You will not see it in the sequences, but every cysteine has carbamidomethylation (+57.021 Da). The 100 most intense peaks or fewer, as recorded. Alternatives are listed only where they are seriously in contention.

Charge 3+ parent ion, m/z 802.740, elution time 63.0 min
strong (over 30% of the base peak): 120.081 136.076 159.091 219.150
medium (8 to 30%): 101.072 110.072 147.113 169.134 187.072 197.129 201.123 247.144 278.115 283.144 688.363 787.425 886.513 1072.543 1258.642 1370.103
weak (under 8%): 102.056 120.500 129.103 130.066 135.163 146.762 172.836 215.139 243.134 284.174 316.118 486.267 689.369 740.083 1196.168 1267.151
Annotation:
y1	147.11
y2	284.17
y4	486.27
y6	688.36
y7	787.43
y11	1258.64
b2	247.14
y1-H2O	129.10
a2	219.15
int PV-CO	169.13
int EG	187.07
int PV	197.13
int VT	201.12
int YN	278.12
imm(E)	102.06
imm(H)	110.07
imm(F)	120.08
imm(Y)	136.08
imm(W)	159.09
y6 isotope	689.37
Putative peptide: VFEGEYNPVLWADVVTTTTHK [90%]
Theoretical neutral mass: 2405.1903 Da
Matched intensity: 77%
Backbone bonds with an ion: 7 of 20
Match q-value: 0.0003
Precursor neutral mass: 2405.198 Da

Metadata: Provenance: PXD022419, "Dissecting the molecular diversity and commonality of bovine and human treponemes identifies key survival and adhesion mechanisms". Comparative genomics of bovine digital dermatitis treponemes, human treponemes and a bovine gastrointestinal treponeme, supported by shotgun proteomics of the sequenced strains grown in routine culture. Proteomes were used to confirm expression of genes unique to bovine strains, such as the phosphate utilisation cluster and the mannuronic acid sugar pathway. Sample conditions: organism: Treponema pedis; material: cell pellet. The protein sample was treated with trypsin for digestion. Spectra from Q Exactive.